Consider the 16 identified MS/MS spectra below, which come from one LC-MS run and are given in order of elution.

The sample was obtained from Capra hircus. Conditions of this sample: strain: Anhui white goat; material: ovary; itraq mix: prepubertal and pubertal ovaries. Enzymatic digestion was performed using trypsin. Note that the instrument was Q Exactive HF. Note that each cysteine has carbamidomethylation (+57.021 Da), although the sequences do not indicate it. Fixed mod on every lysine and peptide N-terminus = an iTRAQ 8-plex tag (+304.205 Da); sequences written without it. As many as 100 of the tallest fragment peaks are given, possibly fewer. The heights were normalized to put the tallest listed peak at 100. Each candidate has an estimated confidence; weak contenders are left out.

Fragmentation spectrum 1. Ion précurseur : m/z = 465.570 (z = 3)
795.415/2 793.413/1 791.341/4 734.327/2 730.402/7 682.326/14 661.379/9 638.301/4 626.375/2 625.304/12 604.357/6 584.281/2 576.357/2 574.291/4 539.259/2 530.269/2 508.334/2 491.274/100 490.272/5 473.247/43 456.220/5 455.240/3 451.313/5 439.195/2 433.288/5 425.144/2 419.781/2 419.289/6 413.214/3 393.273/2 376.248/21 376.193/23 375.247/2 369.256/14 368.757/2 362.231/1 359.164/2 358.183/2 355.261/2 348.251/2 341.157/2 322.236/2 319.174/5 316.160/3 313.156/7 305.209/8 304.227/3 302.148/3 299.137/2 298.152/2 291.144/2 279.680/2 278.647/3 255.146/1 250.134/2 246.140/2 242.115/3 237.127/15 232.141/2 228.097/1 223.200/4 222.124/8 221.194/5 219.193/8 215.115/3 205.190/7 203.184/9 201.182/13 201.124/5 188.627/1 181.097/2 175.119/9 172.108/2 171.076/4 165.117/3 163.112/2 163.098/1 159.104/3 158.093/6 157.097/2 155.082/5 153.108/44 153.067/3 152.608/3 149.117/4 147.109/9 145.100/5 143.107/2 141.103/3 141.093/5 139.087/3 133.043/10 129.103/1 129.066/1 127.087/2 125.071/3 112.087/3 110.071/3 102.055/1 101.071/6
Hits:
- ADIGCTPGSGR, probability 0.99
Matched intensity: 49% | Backbone bonds with an ion: 10 of 10 | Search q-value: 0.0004
Fragment annotation: 175.119: y(1); 232.141: y(2); 319.174: y(3); 376.193: y(4); 473.247: y(5); 237.127: y(5)++; 574.291: y(6); 734.327: y(7); 791.341: y(8); 376.248: b(1); 491.274: b(2); 604.357: b(3); 661.379: b(4); 158.093: y(1)-NH3; 215.115: y(2)-NH3; 302.148: y(3)-NH3; 358.183: y(4)-H2O; 359.164: y(4)-NH3; 455.240: y(5)-H2O; 456.220: y(5)-NH3; 278.647: y(6)-H2O++; 348.251: a(1); 576.357: a(3); 127.087: internal PG-CO; 155.082: internal PG; 242.115: internal PGS; 299.137: internal PGSG; 112.087: imm. R-NH3; 133.043: imm. C(cam)

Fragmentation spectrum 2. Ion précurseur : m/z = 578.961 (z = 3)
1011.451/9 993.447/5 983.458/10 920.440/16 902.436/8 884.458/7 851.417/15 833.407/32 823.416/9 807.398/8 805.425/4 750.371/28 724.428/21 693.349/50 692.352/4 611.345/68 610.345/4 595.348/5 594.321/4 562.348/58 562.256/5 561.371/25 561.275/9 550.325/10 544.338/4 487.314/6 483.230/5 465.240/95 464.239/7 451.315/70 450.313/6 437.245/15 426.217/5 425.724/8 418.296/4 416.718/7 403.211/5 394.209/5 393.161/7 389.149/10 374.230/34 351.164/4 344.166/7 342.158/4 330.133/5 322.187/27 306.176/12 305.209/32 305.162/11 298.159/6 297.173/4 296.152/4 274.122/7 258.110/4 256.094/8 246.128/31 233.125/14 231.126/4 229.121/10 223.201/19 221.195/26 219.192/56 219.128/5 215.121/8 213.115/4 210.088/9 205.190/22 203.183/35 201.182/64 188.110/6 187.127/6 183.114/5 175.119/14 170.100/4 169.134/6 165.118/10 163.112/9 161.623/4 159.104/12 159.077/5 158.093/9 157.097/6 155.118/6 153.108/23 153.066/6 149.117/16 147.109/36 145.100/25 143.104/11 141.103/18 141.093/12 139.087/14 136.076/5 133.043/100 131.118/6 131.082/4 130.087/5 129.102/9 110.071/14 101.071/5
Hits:
- CIDGTCLCK, probability 0.99
Matched intensity: 37% | Backbone bonds with an ion: 7 of 8 | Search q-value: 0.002
Fragment annotation: 451.315: y(1); 611.345: y(2); 306.176: y(2)++; 724.428: y(3); 884.458: y(4); 465.240: b(1); 693.349: b(3); 750.371: b(4); 851.417: b(5); 1011.451: b(6); 594.321: y(2)-NH3; 833.407: b(5)-H2O; 437.245: a(1); 550.325: a(2); 983.458: a(6); 133.043: imm. C(cam); 305.209: tag ion

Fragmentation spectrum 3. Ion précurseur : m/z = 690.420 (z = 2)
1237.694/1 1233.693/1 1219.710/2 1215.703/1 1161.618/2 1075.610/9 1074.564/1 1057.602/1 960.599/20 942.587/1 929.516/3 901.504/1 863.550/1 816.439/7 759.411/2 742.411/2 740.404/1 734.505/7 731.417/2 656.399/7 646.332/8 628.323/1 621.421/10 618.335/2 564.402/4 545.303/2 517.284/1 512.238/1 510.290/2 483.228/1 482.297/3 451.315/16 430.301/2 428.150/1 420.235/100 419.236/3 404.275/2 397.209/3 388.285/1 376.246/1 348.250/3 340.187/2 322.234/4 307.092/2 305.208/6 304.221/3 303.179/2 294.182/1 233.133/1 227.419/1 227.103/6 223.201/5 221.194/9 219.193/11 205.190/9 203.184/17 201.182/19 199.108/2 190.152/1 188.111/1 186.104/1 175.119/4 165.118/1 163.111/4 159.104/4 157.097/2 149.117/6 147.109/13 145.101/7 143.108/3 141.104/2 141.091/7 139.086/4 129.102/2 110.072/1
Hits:
- DPELGLK, probability 0.99
Matched intensity: 50% | Backbone bonds with an ion: 6 of 6 | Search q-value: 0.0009
Fragment annotation: 451.315: y(1); 564.402: y(2); 621.421: y(3); 734.505: y(4); 863.550: y(5); 960.599: y(6); 420.235: b(1); 517.284: b(2); 646.332: b(3); 759.411: b(4); 816.439: b(5); 929.516: b(6); 942.587: y(6)-H2O; 628.323: b(3)-H2O; 618.335: a(3); 731.417: a(4); 199.108: internal PE-CO; 227.103: internal PE; 340.187: internal PEL; 397.209: internal PELG; 510.290: internal PELGL

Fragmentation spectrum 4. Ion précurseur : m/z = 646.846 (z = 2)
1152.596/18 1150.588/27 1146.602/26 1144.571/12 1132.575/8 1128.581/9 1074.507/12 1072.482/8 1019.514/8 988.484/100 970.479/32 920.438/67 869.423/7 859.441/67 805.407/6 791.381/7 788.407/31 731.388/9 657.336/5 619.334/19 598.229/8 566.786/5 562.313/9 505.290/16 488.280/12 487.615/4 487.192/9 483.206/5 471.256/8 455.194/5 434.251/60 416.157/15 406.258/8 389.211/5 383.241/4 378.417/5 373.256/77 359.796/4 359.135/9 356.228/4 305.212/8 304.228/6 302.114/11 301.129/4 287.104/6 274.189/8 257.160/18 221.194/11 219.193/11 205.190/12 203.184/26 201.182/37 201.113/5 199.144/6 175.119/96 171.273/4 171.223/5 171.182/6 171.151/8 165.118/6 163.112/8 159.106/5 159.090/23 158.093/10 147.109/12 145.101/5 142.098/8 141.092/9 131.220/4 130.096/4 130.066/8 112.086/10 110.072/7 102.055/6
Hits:
- EAGGWDVVR, probability 0.99
Matched intensity: 55% | Backbone bonds with an ion: 8 of 8 | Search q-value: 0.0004
Fragment annotation: 175.119: y(1); 274.189: y(2); 373.256: y(3); 488.280: y(4); 731.388: y(6); 788.407: y(7); 859.441: y(8); 434.251: b(1); 505.290: b(2); 562.313: b(3); 619.334: b(4); 805.407: b(5); 920.438: b(6); 1019.514: b(7); 158.093: y(1)-NH3; 257.160: y(2)-NH3; 356.228: y(3)-NH3; 471.256: y(4)-NH3; 657.336: y(5)-NH3; 406.258: a(1); 171.151: internal VV-CO; 199.144: internal VV; 301.129: internal GGW; 302.114: internal WD; 359.135: internal GWD; 416.157: internal GGWD; 102.055: imm. E; 112.086: imm. R-NH3; 159.090: imm. W; 305.212: tag ion

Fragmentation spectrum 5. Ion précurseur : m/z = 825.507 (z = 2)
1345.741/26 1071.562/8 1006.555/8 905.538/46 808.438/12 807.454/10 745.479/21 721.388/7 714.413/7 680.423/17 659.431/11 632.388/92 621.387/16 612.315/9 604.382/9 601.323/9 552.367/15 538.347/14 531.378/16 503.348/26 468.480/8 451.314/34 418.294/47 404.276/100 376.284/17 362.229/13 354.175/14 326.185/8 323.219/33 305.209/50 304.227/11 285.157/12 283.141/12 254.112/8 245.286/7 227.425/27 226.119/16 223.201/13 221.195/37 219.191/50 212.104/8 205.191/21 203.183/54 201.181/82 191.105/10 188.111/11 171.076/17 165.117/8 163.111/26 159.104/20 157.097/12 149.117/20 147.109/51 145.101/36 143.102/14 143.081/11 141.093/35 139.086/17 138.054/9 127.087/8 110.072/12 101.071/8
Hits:
- VVEIPQGATK, probability 0.99
Matched intensity: 33% | Backbone bonds with an ion: 7 of 9 | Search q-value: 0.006 | Protein's organism: Capra hircus
Fragment annotation: 451.314: y(1); 552.367: y(2); 680.423: y(4); 905.538: y(6); 404.276: b(1); 503.348: b(2); 632.388: b(3); 745.479: b(4); 376.284: a(1); 283.141: internal PQG; 354.175: internal PQGA; 101.071: imm. Q; 305.209: tag ion

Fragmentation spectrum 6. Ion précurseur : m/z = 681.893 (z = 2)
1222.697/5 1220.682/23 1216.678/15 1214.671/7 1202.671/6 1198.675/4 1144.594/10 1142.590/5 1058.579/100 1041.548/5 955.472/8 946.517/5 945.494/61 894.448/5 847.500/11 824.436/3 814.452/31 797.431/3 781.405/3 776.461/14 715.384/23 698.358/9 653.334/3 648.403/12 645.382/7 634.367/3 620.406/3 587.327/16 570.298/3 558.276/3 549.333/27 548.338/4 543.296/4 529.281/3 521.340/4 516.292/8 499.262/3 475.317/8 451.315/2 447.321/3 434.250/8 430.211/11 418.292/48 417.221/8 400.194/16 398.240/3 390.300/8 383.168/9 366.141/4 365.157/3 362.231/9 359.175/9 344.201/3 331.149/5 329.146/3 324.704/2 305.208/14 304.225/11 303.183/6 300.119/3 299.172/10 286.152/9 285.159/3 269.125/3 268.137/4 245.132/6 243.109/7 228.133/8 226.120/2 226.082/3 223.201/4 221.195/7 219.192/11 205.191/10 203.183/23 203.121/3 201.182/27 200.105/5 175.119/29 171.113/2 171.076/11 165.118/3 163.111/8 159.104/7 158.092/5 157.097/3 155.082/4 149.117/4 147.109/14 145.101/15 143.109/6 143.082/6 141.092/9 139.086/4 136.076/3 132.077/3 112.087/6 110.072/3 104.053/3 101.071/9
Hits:
- LMVQAVNQR, probability 0.99
Matched intensity: 43% | Backbone bonds with an ion: 8 of 8 | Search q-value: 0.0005 | Protein's organism: Capra hircus
Fragment annotation: 175.119: y(1); 303.183: y(2); 417.221: y(3); 516.292: y(4); 587.327: y(5); 715.384: y(6); 814.452: y(7); 945.494: y(8); 418.292: b(1); 549.333: b(2); 648.403: b(3); 776.461: b(4); 847.500: b(5); 158.092: y(1)-NH3; 286.152: y(2)-NH3; 400.194: y(3)-NH3; 499.262: y(4)-NH3; 570.298: y(5)-NH3; 698.358: y(6)-NH3; 797.431: y(7)-NH3; 390.300: a(1); 521.340: a(2); 620.406: a(3); 299.172: internal VQA; 359.175: internal MVQ; 398.240: internal VQAV; 430.211: internal MVQA; 101.071: imm. Q; 104.053: imm. M; 112.087: imm. R-NH3

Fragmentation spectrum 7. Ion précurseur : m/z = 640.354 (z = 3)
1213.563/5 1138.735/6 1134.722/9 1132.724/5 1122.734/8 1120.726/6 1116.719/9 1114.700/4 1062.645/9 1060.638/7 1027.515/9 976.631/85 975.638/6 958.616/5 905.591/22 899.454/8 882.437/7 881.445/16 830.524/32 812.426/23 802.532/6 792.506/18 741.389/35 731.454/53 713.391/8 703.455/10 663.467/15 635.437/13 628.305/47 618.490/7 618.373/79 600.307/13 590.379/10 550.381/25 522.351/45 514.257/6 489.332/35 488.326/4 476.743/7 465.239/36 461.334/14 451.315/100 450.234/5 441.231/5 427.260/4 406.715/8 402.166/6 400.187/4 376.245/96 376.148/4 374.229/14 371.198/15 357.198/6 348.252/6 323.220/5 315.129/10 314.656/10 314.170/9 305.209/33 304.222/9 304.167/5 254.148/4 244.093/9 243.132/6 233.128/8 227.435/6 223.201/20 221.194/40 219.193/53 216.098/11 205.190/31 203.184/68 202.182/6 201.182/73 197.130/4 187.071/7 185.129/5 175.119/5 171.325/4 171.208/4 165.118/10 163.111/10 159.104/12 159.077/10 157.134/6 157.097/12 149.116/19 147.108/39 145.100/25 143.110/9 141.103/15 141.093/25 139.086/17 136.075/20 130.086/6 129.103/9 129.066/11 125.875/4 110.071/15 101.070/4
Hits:
- CYIASAGADALAK, probability 0.99
Matched intensity: 25% | Backbone bonds with an ion: 10 of 12 | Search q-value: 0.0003
Fragment annotation: 451.315: y(1); 522.351: y(2); 635.437: y(3); 465.239: b(1); 628.305: b(2); 741.389: b(3); 812.426: b(4); 899.454: b(5); 1027.515: b(7); 1213.563: b(9); 881.445: b(5)-H2O; 600.307: a(2); 713.391: a(3); 216.098: internal SAG; 244.093: internal GAD; 315.129: internal AGAD; 136.075: imm. Y; 305.209: tag ion

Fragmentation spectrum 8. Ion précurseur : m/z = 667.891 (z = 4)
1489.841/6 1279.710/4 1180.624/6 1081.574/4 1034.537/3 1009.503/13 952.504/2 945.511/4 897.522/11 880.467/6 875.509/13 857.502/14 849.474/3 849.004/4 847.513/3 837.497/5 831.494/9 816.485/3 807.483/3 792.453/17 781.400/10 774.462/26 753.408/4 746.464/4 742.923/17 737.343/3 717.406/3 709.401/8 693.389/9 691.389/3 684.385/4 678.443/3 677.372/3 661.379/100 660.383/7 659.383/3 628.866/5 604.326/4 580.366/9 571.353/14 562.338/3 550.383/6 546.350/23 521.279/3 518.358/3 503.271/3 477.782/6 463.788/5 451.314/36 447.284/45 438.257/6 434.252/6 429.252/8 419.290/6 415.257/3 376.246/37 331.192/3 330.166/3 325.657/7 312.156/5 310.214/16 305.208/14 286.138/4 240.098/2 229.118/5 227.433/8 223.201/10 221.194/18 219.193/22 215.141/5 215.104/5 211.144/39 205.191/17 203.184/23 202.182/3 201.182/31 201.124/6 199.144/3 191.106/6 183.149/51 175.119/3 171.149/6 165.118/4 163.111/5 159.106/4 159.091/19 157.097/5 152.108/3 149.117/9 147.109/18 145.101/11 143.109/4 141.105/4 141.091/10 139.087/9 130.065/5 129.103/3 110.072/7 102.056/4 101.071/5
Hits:
- AAVDLTPIVVEDKEEK, probability 0.99
Matched intensity: 45% | Backbone bonds with an ion: 15 of 15 | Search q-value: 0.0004
Fragment annotation: 451.314: y(1); 580.366: y(2); 709.401: y(3); 571.353: y(4)++; 628.866: y(5)++; 693.389: y(6)++; 742.923: y(7)++; 792.453: y(8)++; 849.004: y(9)++; 897.522: y(10)++; 376.246: b(1); 447.284: b(2); 546.350: b(3); 661.379: b(4); 774.462: b(5); 875.509: b(6); 691.389: y(3)-H2O; 684.385: y(6)-H2O++; 857.502: b(6)-H2O; 419.290: a(2); 518.358: a(3); 746.464: a(5); 847.513: a(6); 286.138: internal AVD; 310.214: internal PIV; 312.156: internal DLT-H2O; 330.166: internal DLT; 677.372: internal EDK; 102.056: imm. E; 305.208: tag ion

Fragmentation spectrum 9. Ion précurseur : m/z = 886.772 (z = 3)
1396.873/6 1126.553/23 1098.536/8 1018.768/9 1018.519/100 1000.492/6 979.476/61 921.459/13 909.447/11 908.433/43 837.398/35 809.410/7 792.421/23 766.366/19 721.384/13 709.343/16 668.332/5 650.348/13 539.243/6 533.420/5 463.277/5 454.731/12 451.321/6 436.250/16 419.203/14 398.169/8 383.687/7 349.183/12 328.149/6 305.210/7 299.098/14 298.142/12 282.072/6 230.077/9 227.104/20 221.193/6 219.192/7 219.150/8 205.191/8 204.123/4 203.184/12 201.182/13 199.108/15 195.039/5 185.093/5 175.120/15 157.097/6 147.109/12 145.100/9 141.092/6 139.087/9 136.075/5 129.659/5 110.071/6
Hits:
- MTGDGAAAFVNDSVPEAASTISSR, probability 0.99
Matched intensity: 65% | Backbone bonds with an ion: 14 of 23 | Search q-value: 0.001
Fragment annotation: 175.120: y(1); 349.183: y(3); 650.348: y(6); 721.384: y(7); 792.421: y(8); 921.459: y(9); 1018.519: y(10); 436.250: b(1); 709.343: b(4); 766.366: b(5); 837.398: b(6); 908.433: b(7); 979.476: b(8); 1126.553: b(9); 1000.492: y(10)-H2O; 809.410: a(6); 199.108: internal PE-CO; 227.104: internal PE; 230.077: internal ND; 298.142: internal PEA; 305.210: tag ion

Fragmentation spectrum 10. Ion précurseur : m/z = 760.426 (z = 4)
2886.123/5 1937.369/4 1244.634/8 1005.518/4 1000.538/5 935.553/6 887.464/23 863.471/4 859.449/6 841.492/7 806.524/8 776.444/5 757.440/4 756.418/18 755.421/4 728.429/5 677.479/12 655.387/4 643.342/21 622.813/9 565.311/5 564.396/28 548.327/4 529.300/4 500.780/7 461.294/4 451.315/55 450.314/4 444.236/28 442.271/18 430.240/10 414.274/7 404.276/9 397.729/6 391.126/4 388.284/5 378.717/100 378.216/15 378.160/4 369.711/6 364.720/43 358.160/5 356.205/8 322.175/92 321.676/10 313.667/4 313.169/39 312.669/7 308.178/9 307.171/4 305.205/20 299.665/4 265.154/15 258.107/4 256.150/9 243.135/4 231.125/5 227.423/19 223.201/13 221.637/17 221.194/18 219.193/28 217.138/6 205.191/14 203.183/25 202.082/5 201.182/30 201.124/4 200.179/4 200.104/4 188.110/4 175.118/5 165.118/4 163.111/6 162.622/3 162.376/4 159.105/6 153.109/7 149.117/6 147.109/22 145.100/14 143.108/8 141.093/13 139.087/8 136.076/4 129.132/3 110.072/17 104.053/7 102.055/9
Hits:
- HSNLMLEDLDKAQEEILK, probability 0.99
Matched intensity: 55% | Backbone bonds with an ion: 13 of 17 | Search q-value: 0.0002
Fragment annotation: 451.315: y(1); 564.396: y(2); 677.479: y(3); 806.524: y(4); 935.553: y(5); 841.492: y(9)++; 442.271: b(1); 221.637: b(1)++; 529.300: b(2); 265.154: b(2)++; 643.342: b(3); 322.175: b(3)++; 756.418: b(4); 378.717: b(4)++; 887.464: b(5); 444.236: b(5)++; 1000.538: b(6); 500.780: b(6)++; 1244.634: b(8); 622.813: b(8)++; 863.471: b(17)+++; 256.150: b(2)-H2O++; 313.169: b(3)-H2O++; 313.667: b(3)-NH3++; 369.711: b(4)-H2O++; 414.274: a(1); 728.429: a(4); 202.082: internal SN; 258.107: internal QE; 358.160: internal LED; 548.327: internal DK; 776.444: internal DLDK; 102.055: imm. E; 104.053: imm. M; 110.072: imm. H

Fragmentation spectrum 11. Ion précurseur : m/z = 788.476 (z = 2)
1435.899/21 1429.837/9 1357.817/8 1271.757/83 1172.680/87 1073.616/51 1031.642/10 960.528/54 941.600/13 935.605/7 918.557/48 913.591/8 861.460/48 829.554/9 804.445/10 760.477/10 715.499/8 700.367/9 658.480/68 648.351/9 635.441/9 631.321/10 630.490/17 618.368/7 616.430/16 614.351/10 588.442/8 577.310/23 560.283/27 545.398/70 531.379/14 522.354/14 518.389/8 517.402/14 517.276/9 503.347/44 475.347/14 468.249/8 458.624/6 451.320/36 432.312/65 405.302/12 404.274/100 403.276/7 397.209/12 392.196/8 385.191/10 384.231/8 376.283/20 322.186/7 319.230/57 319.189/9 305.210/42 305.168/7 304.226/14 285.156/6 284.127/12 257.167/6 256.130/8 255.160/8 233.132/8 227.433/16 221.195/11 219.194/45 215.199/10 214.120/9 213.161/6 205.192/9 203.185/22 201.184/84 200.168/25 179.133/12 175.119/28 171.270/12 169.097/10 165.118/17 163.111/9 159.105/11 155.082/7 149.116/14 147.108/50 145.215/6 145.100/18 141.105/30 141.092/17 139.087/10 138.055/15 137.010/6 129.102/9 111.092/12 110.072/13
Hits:
- VVLVGGVAPASFR, probability 0.99
Matched intensity: 32% | Backbone bonds with an ion: 10 of 12 | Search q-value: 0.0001
Fragment annotation: 175.119: y(1); 322.186: y(2); 577.310: y(5); 648.351: y(6); 804.445: y(8); 861.460: y(9); 960.528: y(10); 1073.616: y(11); 1172.680: y(12); 404.274: b(1); 503.347: b(2); 616.430: b(3); 715.499: b(4); 829.554: b(6); 392.196: y(3)-NH3; 560.283: y(5)-NH3; 631.321: y(6)-NH3; 376.283: a(1); 475.347: a(2); 588.442: a(3); 214.120: internal VGG; 256.130: internal PAS; 285.156: internal GGVA

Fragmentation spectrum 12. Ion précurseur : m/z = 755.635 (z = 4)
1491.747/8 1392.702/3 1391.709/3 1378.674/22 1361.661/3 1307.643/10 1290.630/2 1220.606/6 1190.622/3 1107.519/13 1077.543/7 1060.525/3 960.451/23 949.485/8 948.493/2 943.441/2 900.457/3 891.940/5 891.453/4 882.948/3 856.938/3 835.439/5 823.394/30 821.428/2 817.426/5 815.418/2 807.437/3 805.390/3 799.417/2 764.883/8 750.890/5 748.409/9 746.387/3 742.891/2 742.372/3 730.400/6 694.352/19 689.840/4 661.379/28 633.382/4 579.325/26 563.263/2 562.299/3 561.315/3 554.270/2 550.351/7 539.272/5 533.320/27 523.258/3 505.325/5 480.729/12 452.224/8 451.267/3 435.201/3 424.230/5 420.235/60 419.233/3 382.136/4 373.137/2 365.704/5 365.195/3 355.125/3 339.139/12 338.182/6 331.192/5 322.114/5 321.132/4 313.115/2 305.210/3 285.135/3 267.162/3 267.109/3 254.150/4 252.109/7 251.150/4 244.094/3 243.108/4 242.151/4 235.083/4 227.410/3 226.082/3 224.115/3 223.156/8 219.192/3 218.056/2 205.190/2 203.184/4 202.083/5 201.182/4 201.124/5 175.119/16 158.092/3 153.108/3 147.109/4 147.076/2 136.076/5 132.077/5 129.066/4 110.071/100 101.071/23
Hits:
- DLQSSNQLSNHIASLFHEDQIYR, probability 0.99
Matched intensity: 85% | Backbone bonds with an ion: 21 of 22 | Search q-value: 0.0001 | Protein's organism: Capra hircus
Fragment annotation: 175.119: y(1); 338.182: y(2); 451.267: y(3); 579.325: y(4); 694.352: y(5); 823.394: y(6); 960.451: y(7); 480.729: y(7)++; 1107.519: y(8); 554.270: y(8)++; 1220.606: y(9); 1307.643: y(10); 1378.674: y(11); 689.840: y(11)++; 1491.747: y(12); 746.387: y(12)++; 420.235: b(1); 533.320: b(2); 661.379: b(3); 748.409: b(4); 835.439: b(5); 949.485: b(6); 1077.543: b(7); 1190.622: b(8); 1391.709: b(10); 764.883: b(11)++; 821.428: b(12)++; 856.938: b(13)++; 900.457: b(14)++; 158.092: y(1)-NH3; 561.315: y(4)-H2O; 562.299: y(4)-NH3; 805.390: y(6)-H2O; 943.441: y(7)-NH3; 1290.630: y(10)-NH3; 1361.661: y(11)-NH3; 730.400: b(4)-H2O; 817.426: b(5)-H2O; 1060.525: b(7)-NH3; 891.453: b(14)-H2O++; 891.940: b(14)-NH3++; 948.493: b(15)-NH3++; 505.325: a(2); 633.382: a(3); 201.124: internal LS; 202.083: internal SN; 223.156: internal HI-CO; 224.115: internal NH-CO; 242.151: internal LQ; 243.108: internal NQ; 244.094: internal DQ; 251.150: internal HI; 252.109: internal NH; 267.109: internal HE; 285.135: internal FH; 321.132: internal SNH-H2O; 339.139: internal SNH; 355.125: internal EDQ-H2O; 365.195: internal NHI; 373.137: internal EDQ; 382.136: internal HED; 452.224: internal LSNH; 101.071: imm. Q; 110.071: imm. H; 136.076: imm. Y; 305.210: tag ion; 1392.702: b(10) iso1

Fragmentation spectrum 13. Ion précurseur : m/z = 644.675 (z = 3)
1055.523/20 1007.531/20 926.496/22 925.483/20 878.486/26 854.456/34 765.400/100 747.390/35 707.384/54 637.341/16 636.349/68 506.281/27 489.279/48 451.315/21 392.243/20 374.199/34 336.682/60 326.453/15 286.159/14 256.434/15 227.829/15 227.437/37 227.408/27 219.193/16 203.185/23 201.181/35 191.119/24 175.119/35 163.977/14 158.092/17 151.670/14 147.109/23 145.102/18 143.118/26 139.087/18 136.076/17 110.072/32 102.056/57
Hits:
- SGGTTGIEAFAFGSGLR, probability 0.99
Matched intensity: 50% | Backbone bonds with an ion: 10 of 16 | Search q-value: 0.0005
Fragment annotation: 175.119: y(1); 489.279: y(5); 636.349: y(6); 707.384: y(7); 854.456: y(8); 925.483: y(9); 392.243: b(1); 506.281: b(3); 765.400: b(6); 878.486: b(7); 1007.531: b(8); 158.092: y(1)-NH3; 747.390: b(6)-H2O; 102.056: imm. E

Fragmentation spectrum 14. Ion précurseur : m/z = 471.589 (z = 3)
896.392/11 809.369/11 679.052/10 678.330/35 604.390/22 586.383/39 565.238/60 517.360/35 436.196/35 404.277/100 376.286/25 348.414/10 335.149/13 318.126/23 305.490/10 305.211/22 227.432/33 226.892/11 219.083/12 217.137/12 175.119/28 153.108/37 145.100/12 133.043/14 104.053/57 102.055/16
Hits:
- VLSMLETCR, probability 0.99
Matched intensity: 79% | Backbone bonds with an ion: 8 of 8 | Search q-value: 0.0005
Fragment annotation: 175.119: y(1); 335.149: y(2); 436.196: y(3); 565.238: y(4); 678.330: y(5); 809.369: y(6); 896.392: y(7); 404.277: b(1); 517.360: b(2); 604.390: b(3); 318.126: y(2)-NH3; 586.383: b(3)-H2O; 376.286: a(1); 102.055: imm. E; 104.053: imm. M; 133.043: imm. C(cam); 305.211: tag ion

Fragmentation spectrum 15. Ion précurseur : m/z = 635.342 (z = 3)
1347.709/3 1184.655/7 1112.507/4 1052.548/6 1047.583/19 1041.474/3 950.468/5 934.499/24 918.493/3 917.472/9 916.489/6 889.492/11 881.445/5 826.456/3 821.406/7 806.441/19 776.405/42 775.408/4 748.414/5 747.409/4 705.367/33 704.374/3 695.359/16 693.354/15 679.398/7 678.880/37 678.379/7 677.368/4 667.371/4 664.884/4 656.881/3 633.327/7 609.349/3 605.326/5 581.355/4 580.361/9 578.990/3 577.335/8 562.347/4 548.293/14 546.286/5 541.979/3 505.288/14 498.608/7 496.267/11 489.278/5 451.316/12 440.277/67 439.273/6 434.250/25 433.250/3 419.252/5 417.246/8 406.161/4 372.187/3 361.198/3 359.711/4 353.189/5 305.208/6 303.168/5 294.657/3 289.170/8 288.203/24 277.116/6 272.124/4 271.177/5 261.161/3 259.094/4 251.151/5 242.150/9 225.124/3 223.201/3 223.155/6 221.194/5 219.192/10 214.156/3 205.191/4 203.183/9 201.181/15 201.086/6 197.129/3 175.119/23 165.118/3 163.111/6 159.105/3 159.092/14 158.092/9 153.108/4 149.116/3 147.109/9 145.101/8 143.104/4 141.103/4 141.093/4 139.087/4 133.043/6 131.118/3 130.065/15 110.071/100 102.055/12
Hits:
- NEFWCALVEK, probability 0.90
Matched intensity: 17% | Backbone bonds with an ion: 8 of 9 | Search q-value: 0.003
Fragment annotation: 451.316: y(1); 580.361: y(2); 605.326: y(7)++; 678.880: y(8)++; 419.252: b(1); 548.293: b(2); 695.359: b(3); 881.445: b(4); 1041.474: b(5); 1112.507: b(6); 562.347: y(2)-H2O; 677.368: b(3)-H2O; 667.371: a(3); 102.055: imm. E; 133.043: imm. C(cam); 159.092: imm. W; 305.208: tag ion

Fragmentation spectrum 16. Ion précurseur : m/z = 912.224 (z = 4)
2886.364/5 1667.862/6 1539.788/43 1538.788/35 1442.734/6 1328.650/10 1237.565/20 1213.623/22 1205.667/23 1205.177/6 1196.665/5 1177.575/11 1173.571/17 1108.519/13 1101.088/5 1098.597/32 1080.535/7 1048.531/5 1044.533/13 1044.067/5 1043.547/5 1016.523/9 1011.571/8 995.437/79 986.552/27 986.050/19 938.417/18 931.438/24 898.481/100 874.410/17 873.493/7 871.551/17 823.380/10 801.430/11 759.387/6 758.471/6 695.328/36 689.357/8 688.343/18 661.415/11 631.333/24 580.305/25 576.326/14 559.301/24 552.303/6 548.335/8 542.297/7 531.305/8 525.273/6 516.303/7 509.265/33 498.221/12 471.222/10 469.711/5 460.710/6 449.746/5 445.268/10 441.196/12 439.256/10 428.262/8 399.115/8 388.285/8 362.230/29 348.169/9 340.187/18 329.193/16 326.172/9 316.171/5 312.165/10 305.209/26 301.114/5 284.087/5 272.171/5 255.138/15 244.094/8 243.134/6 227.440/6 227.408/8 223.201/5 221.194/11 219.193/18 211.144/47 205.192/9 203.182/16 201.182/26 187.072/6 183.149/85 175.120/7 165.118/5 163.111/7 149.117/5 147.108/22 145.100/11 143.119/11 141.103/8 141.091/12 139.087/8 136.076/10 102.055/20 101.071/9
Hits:
- GM(ox)ADQDGLEPIIDKPLDDSLPLEMVGPR, probability 0.99
Matched intensity: 69% | Backbone bonds with an ion: 24 of 27 | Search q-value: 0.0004 | Protein's organism: Capra hircus
Fragment annotation: 175.120: y(1); 272.171: y(2); 329.193: y(3); 428.262: y(4); 559.301: y(5); 688.343: y(6); 801.430: y(7); 898.481: y(8); 449.746: y(8)++; 1011.571: y(9); 1098.597: y(10); 1213.623: y(11); 1328.650: y(12); 1538.788: y(14); 986.050: y(15)++; 1043.547: y(16)++; 1205.177: y(19)++; 362.230: b(1); 509.265: b(2); 580.305: b(3); 695.328: b(4); 823.380: b(5); 938.417: b(6); 995.437: b(7); 1108.519: b(8); 1237.565: b(9); 312.165: y(3)-NH3; 1196.665: y(19)-NH3++; 445.268: b(2)-CH4SO; 631.333: b(4)-CH4SO; 759.387: b(5)-CH4SO; 931.438: b(7)-CH4SO; 1173.571: b(9)-CH4SO; 552.303: a(3); 1080.535: a(8); 183.149: internal PI-CO; 187.072: internal AD; 211.144: internal PI; 243.134: internal LE; 244.094: internal DQ; 301.114: internal QDG; 326.172: internal PLD; 340.187: internal LEP; 439.256: internal PIID; 441.196: internal PLDD; 548.335: internal DK; 661.415: internal IDK; 758.471: internal IDKP; 871.551: internal PIIDK; 101.071: imm. Q; 102.055: imm. E; 986.552: y(15)++ iso1; 1539.788: y(14) iso1